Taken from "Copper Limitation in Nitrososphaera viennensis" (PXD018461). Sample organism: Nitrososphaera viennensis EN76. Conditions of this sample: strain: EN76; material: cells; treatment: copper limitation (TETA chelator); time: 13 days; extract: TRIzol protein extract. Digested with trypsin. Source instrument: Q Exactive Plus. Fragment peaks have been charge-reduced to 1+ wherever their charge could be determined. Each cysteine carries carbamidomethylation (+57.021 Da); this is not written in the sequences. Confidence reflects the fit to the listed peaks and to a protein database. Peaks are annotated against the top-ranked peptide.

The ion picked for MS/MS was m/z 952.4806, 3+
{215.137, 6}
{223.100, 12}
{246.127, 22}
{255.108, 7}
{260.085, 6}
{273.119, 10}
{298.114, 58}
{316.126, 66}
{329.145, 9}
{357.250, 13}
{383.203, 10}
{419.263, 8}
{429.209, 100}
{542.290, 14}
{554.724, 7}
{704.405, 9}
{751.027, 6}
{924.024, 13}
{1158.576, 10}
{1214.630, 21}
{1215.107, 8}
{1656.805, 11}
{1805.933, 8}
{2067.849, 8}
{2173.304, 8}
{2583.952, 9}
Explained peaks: 429.209 -> b4 | 316.126 -> b3 | 298.114 -> b3-H2O | 542.290 -> b5 | 704.405 -> y6 | 419.263 -> y4
Call: [Carbamyl]-GTNLLGSTQGTKAELEDVMYWVSKGK (confidence 40%)